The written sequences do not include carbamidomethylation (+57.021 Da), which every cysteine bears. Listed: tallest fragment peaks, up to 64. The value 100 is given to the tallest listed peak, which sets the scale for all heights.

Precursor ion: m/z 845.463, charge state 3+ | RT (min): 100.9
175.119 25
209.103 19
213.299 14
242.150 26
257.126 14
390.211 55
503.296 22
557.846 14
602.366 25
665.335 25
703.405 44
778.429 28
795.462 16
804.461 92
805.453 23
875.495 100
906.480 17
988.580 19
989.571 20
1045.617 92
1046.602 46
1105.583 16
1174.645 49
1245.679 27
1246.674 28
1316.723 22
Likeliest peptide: AHAQSAVLQQALAAEGIATTVLGGTR (0.99)
Mods: none; Formula: C108H184N34O36; Calculated mass: 2533.3612 Da; Matched intensity: 85%; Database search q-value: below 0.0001; Residues whose order the peaks leave open: A1-H2, A3-V7, Q10-A11, G23-T25
Peak labels: 175.119 y_1; 209.103 b_2; 242.150 int LQ; 257.126 int QQ; 390.211 y_4; 503.296 y_5; 602.366 y_6; 665.335 b_7; 703.405 y_7; 778.429 b_8; 804.461 y_8; 875.495 y_9; 906.480 b_9; 988.580 y_10; 1045.617 y_11; 1105.583 b_11; 1174.645 y_12; 1245.679 y_13; 1246.674 y_13 isotope; 1316.723 y_14

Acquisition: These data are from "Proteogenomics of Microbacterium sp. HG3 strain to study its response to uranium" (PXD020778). Organism(s): Microbacterium sp. Conditions of this sample: strain: HG3. Proteolysis: trypsin. The measurements were made on Q Exactive HF.